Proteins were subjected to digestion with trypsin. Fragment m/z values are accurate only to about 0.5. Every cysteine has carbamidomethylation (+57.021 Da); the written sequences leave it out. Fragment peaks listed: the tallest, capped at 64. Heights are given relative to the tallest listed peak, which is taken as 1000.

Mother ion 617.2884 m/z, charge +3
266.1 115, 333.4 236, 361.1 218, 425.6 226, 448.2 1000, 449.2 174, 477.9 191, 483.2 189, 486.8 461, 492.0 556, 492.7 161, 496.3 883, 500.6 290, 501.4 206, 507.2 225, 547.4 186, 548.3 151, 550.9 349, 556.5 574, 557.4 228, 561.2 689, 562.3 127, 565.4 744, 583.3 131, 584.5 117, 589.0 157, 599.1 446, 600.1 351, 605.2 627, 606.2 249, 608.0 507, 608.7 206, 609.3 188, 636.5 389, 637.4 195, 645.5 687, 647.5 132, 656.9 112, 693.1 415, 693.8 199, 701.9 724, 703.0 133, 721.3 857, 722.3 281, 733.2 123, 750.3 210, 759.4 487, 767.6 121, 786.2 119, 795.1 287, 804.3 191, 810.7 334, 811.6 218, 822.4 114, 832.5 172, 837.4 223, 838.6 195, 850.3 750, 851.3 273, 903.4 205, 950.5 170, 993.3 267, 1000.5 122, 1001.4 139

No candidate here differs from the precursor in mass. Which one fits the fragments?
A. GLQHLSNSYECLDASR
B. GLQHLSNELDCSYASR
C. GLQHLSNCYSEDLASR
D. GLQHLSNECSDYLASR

Candidate A, GLQHLSNSYECLDASR. b and y ions matched in the spectrum: 21 for A, 10 for B, 11 for C and 11 for D.

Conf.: 0.99
Peaks accounted for:
mz,ion
448.2,y4
561.2,y5
721.3,y6
361.1,y6++
850.3,y7
507.2,y8++
550.9,y9++
608.0,y10++
750.3,b7
837.4,b8
1000.5,b9
565.4,b10++
645.5,b11++
701.9,b12++
759.4,b13++
795.1,b14++
733.2,b7-NH3
636.5,b6 or b11-H2O++
449.2,y4 isotope
562.3,y5 isotope
722.3,y6 isotope
851.3,y7 isotope